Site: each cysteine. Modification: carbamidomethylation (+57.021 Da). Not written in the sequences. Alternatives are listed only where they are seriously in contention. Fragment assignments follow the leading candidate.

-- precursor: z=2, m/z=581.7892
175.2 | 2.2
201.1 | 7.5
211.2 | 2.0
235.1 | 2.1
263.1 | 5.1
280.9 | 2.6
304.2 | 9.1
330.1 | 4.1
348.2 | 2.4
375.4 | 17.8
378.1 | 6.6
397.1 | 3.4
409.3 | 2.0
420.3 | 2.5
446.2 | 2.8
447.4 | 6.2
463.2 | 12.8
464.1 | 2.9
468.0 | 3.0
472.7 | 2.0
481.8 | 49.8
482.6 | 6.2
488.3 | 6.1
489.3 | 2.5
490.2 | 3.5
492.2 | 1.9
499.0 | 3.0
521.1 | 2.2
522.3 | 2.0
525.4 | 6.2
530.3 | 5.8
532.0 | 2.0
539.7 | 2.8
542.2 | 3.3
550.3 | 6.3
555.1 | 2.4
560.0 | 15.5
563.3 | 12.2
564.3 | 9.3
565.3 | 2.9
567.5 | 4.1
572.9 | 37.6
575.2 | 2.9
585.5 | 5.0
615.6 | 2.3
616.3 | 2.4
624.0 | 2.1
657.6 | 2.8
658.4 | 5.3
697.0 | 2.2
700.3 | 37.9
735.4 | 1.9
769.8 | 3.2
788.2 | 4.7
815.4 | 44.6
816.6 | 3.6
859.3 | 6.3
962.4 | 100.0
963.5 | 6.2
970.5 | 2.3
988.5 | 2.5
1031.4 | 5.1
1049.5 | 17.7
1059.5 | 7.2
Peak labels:
  175.2 y1 +R
  304.2 y2 +E
  488.3 y4 +LA
  700.3 y6 +DP
  815.4 y7 +D
  962.4 y8 +F
  481.8 y8++
  1049.5 y9 +S
  201.1 b2 +LS
  348.2 b3 +F
  463.2 b4 +D
  988.5 b9
  1031.4 y9-H2O
  330.1 b3-H2O
  970.5 b9-H2O
  550.3 a5
  572.9 precursor-H2O++
  464.1 b4 M+1
  489.3 y4 M+1
  816.6 y7 M+1
  963.5 y8 M+1
Possible peptides:
- LSFDDPLAER | 0.99
Modifications: none | Precursor error: -2.4 ppm | Explained intensity: 65% | Bond coverage: 7 of 9 | Precursor neutral mass: 1161.564 Da | Order taken from the database: D5-P6, L7-A8

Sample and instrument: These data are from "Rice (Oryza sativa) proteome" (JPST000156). This sample is of Oryza sativa origin. Sample conditions: material: undifferentiated cultured cells; extract: tryptic digest; fraction: IEF fraction 1. Peptides were generated by digestion with trypsin. Spectrometer: LTQ Orbitrap. Fragment masses are of low resolution, good to about 0.5 m/z.